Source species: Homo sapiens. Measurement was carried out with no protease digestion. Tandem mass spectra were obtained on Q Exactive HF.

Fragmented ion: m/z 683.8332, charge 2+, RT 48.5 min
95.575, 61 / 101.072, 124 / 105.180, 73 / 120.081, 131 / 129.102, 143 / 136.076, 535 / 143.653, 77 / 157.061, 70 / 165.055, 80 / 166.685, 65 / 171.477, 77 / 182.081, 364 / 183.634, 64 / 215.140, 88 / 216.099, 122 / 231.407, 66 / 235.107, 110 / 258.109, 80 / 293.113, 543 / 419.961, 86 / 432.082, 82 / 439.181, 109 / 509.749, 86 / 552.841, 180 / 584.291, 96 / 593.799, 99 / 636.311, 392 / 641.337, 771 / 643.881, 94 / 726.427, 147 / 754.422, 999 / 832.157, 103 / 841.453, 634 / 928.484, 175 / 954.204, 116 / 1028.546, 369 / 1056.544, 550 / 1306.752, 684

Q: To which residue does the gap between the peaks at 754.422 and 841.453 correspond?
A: Gap: 87.031 | Match: serine (S) | Residue mass: 87.032

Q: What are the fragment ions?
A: 182.081 (y1 +Y) | 439.181 (y3 +QE) | 641.337 (b6) | 754.422 (b7 +L) | 841.453 (b8 +S) | 928.484 (b9 +S) | 1056.544 (b10 +Q) | 293.113 (y2-H2O) | 584.291 (b11-H2O++) | 726.427 (a7) | 1028.546 (a10) | 216.099 (int. SQ) | 258.109 (int. QE) | 101.072 (imm(Q)) | 136.076 (imm(Y))

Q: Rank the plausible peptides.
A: RQAEGVLSSQEY (high, 99%)

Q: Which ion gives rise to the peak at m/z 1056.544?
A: m/z 1056.544 corresponds to b10, i.e. the first 10 residues (RQAEGVLSSQ), charge 1+.

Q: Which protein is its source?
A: Spectrin beta chain, non-erythrocytic 2 (SPTBN2, O15020), residues 1182 to 1193.

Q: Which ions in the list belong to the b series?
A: b6, b7, b8, b9 and b10.